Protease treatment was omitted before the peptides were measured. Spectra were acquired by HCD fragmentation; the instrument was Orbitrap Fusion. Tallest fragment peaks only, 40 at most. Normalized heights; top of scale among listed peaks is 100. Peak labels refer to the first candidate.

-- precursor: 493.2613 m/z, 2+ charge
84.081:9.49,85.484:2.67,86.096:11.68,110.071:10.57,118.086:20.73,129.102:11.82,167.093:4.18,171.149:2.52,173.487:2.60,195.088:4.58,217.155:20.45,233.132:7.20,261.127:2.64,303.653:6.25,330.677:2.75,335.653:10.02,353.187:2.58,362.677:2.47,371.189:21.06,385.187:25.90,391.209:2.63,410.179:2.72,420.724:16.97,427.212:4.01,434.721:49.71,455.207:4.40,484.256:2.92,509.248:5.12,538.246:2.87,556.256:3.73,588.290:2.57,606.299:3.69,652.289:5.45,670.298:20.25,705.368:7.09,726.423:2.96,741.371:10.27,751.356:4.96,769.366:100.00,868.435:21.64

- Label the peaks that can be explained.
  b7 = 769.366 | b8^2 = 434.721 | b7^2 = 385.187 | b8 = 868.435 | y1 = 118.086 | y2 = 217.155 | b6 = 670.298 | Imm-L/I = 86.096 | Imm-H = 110.071 | a7 = 741.371 | b6^2 = 335.653 | a2 = 233.132 | b7-CH4SO = 705.368 | b6-H2O = 652.289 | b7-H2O = 751.356 | internal GH = 195.088 | b4 = 455.207 | internal GH-CO = 167.093 | a4 = 427.212 | b5 = 556.256 | b6-CH4SO = 606.299 | prec-H2O^2 = 484.256 | b5-H2O = 538.246 | internal GHTN = 410.179 | b2 = 261.127 | b4-CH4SO = 391.209

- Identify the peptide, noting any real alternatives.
  M(ox)IGHTNVVV, 0.99

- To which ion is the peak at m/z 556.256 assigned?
  m/z 556.256, ion b5, the first 5 residues (MIGHT), charge 1+.